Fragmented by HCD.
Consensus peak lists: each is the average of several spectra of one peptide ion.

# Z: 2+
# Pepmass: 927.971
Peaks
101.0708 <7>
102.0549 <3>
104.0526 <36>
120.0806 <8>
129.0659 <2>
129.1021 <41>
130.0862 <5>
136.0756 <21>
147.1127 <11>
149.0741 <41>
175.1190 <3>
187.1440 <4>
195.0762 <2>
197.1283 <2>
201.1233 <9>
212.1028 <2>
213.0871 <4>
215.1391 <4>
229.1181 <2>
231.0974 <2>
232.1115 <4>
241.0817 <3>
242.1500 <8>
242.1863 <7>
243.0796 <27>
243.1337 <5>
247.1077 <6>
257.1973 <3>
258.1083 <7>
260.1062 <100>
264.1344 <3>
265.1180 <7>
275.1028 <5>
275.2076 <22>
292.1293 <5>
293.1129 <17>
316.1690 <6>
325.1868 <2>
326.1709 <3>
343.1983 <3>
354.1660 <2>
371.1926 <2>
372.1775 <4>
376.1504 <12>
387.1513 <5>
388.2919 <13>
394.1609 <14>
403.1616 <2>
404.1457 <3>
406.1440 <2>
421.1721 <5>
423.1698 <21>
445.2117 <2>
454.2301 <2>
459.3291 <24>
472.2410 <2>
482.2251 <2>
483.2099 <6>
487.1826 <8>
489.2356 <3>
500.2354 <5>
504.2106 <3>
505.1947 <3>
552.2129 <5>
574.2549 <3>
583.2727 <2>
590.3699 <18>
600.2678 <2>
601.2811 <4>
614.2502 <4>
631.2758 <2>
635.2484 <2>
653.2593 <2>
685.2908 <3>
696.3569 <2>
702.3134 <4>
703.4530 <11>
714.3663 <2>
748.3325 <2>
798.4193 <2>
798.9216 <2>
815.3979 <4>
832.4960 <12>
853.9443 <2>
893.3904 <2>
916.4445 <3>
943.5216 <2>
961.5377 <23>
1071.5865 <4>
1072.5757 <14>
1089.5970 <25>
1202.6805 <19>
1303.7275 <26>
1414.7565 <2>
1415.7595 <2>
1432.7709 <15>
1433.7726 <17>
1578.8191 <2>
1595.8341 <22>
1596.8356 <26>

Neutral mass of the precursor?
Taking the proton mass 1.00728 off the m/z and then multiplying by 2 gives 1853.927 Da.

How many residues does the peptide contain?
Peptide length = 15 residues.

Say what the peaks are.
147.1127 (y1+ +K); 275.2076 (y2+ +K); 388.2919 (y3+ +L); 459.3291 (y4+ +A); 590.3699 (y5+ +M); 703.4530 (y6+ +L); 832.4960 (y7+ +E); 961.5377 (y8+ +E); 1089.5970 (y9+ +Q); 1202.6805 (y10+ +L); 1303.7275 (y11+ +T); 1432.7709 (y12+ +E); 1595.8341 (y13+ +Y); 798.4193 (y13++); 260.1062 (b2+ +MQ); 423.1698 (b3+ +Y); 552.2129 (b4+ +E); 653.2593 (b5+ +T); 129.1021 (y1-H2O+); 130.0862 (y1-NH3+); 257.1973 (y2-H2O+); 943.5216 (y8-H2O+); 1071.5865 (y9-H2O+); 1072.5757 (y9-NH3+); 1414.7565 (y12-H2O+); 1578.8191 (y13-NH3+); 853.9443 (y14-NH3++); 243.0796 (b2-NH3+); 406.1440 (b3-NH3+); 635.2484 (b5-H2O+); 748.3325 (b6-H2O+); 232.1115 (a2+); 187.1440 (int. TL-CO); 197.1283 (int. TL-H2O); 213.0871 (int. ET-H2O); 215.1391 (int. TL); 231.0974 (int. ET); 242.1500 (int. LQ); 242.1863 (int. LK); 243.1337 (int. EL); 258.1083 (int. QE); 264.1344 (int. QY-CO); 265.1180 (int. YE-CO); 275.1028 (int. YE-H2O); 292.1293 (int. QY); 293.1129 (int. YE); 316.1690 (int. LMA); 325.1868 (int. TLQ-H2O); 343.1983 (int. TLQ); 354.1660 (int. EEL-H2O); 371.1926 (int. LQE); 372.1775 (int. EEL); 376.1504 (int. YET-H2O); 387.1513 (int. QEE); 394.1609 (int. YET); 403.1616 (int. QYE-H2O); 421.1721 (int. QYE); 445.2117 (int. ELMA); 472.2410 (int. ETLQ); 500.2354 (int. LQEE); 101.0708 (Imm-Q); 102.0549 (Imm-E); 104.0526 (Imm-M); 136.0756 (Imm-Y); 798.9216 (y13++ isotope); 1415.7595 (y12-H2O+ isotope); 1433.7726 (y12+ isotope); 1596.8356 (y13+ isotope)

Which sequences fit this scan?
1) MQYETLQEELMALKK (prob. 99%)

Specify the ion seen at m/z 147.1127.
That's y1+ at m/z 147.1127, in other words the last residue (K), charge 1+.

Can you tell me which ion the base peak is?
m/z 260.1062, ion b2+, the first 2 residues (MQ), charge 1+.

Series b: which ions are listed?
b2, b3, b4 and b5.